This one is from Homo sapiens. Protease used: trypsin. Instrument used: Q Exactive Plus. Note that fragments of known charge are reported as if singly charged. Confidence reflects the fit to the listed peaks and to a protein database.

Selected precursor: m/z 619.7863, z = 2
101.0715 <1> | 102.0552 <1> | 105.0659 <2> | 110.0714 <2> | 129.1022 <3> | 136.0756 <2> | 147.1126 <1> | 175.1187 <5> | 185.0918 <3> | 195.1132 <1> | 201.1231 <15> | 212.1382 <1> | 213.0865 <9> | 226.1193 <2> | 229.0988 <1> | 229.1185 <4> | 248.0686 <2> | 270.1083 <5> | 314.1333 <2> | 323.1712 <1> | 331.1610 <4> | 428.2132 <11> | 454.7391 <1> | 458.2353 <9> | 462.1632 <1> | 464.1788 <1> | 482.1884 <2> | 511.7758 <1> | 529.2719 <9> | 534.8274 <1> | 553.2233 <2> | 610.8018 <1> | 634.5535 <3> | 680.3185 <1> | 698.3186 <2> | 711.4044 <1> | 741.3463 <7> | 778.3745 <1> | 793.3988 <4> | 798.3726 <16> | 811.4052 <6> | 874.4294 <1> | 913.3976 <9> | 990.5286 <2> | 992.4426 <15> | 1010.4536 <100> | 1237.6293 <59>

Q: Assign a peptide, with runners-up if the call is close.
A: DLPDGPDAPADR
P(correct): 99%
Runners-up: none

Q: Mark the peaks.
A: 175.1187 y1, 185.0918 PD-CO internal, 201.1231 a2, 213.0865 PD internal, 229.1185 b2, 270.1083 PDG internal, 458.2353 y4, 482.1884 PDGPD internal, 529.2719 y5, 553.2233 PDGPDA internal, 741.3463 y7, 798.3726 y8, 913.3976 y9, 992.4426 y10-H2O, 1010.4536 y10